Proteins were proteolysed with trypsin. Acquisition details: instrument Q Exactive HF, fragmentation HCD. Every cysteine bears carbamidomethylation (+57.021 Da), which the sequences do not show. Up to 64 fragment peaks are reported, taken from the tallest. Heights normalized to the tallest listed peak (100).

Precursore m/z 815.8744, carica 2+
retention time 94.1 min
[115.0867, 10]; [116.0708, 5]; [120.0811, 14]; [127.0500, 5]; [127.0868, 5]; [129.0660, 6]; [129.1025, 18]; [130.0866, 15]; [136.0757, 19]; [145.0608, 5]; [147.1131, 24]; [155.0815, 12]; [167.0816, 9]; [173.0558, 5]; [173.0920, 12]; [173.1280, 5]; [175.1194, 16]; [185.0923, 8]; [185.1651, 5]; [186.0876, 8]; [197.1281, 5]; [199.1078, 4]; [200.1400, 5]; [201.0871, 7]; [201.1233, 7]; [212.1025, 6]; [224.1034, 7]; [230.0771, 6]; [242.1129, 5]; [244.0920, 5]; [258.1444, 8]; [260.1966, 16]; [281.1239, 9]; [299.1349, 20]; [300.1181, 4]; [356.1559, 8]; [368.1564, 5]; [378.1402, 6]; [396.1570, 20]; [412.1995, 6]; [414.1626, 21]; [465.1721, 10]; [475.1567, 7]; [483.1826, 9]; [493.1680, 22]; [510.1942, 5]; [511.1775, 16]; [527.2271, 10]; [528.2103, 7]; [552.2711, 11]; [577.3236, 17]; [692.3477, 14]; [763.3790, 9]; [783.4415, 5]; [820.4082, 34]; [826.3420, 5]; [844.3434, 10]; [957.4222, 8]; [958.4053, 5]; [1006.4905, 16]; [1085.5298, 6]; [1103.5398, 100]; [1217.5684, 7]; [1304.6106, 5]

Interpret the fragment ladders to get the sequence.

The precursor, m/z 815.8744 with charge state 2+, has neutral mass 1629.734 Da.

y ladder as read from the C-terminus, with water plus a proton (19.018) as the base:
y1 147.1131: +128.0953 = K
y2 260.1966: +113.0835 = L/I
y? 577.3236: +317.1270 = possibly M + W (order not shown)
y? 692.3477: +115.0241 = D
y? 763.3790: +71.0313 = A
y? 820.4082: +57.0292 = G
y? 1006.4905: +186.0823 = W
y? 1103.5398: +97.0493 = P
y? 1217.5684: +114.0286 = N
y? 1304.6106: +87.0422 = S
Difference between MH+ and the last y ion: 326.13 = a mass that would fit Y + Y

Beginning at a proton (1.007), read the b ions from the N-terminus:
b2 173.0558: +172.0485 = possibly D + G (order not shown)
b3 230.0771: +57.0213 = G
b5 414.1626: +184.0855 = possibly P + S (order not shown)
b6 528.2103: +114.0477 = N

From b 230.0771, y 1304.6106 and the neutral mass: 97.06 = P

From these steps alone: [gap 172.0485]GPSNPWGAD[gap 317.1270]LK. L = Leu or Ile.

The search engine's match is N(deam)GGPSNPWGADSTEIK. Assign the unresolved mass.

172.0485 Da is N(deam)G, whose residues add up to 172.048.
317.1270 Da is STE, whose residues add up to 317.122.
Calculated mass 1629.727 Da; observed 1629.734 Da.

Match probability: 0.98
Fragment matches: 127.0868 is int GP-CO | 129.0660 is int GA | 129.1025 is y1-H2O | 130.0866 is y1-NH3 | 145.0608 is a2 | 147.1131 is y1 | 155.0815 is int GP | 167.0816 is int PS-H2O | 173.0558 is b2 | 185.0923 is int PS | 212.1025 is int NP | 224.1034 is int GPS-H2O | 230.0771 is b3 | 242.1129 is int GPS | 244.0920 is int GAD | 260.1966 is y2 | 281.1239 is int PSN-H2O | 299.1349 is int PSN | 356.1559 is int GPSN | 396.1570 is b5-H2O | 412.1995 is int PWGA | 414.1626 is b5 | 510.1942 is b6-H2O | 511.1775 is b6-NH3 | 527.2271 is int PWGAD | 528.2103 is b6 | 552.2711 is y10^2+ | 577.3236 is y5 | 692.3477 is y6 | 763.3790 is y7 | 820.4082 is y8 | 1006.4905 is y9 | 1085.5298 is y10-H2O | 1103.5398 is y10 | 1217.5684 is y11 | 1304.6106 is y12